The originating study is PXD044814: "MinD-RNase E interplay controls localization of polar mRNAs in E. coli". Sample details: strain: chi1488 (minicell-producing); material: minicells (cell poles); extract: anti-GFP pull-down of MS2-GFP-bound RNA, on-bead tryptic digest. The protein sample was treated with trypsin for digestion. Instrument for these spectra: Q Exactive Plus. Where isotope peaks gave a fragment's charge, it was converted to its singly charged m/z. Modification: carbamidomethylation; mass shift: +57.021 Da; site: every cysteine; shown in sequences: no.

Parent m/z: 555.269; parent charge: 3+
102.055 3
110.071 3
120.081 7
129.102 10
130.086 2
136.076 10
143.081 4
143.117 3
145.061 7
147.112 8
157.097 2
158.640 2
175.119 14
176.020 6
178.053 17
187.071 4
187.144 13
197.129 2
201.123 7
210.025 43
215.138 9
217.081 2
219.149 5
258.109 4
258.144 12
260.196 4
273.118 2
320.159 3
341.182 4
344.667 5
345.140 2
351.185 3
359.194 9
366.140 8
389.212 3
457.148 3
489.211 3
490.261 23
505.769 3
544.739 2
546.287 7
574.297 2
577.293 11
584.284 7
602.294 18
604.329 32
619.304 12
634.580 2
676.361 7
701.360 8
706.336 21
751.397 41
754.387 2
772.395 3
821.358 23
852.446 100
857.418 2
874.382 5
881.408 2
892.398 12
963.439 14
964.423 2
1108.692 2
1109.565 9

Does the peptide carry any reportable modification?
Modifications to report: none.

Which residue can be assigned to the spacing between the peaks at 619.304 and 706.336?
Measured gap 87.032 versus residue mass 87.032: a match to serine (S).

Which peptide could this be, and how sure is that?
VGACTLVAADSETVDR
Posterior probability: 99%

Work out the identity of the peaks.
imm E = 102.055, a2 = 129.102, b2 = 157.097, y1 = 175.119, int(AAD) = 258.109, y2-NH3 = 273.118, y6-H2O++ = 344.667, int(AADS) = 345.140, y3 = 389.212, b5 = 489.211, y4 = 490.261, a6 = 574.297, b6-H2O = 584.284, b6 = 602.294, y5 = 619.304, b7 = 701.360, y6 = 706.336, b8-H2O = 754.387, b8 = 772.395, y7 = 821.358, y8-H2O = 874.382, y8 = 892.398, y9 = 963.439

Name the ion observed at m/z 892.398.
The m/z 892.398 peak is y8, meaning the last 8 residues (ADSETVDR), charge 1+.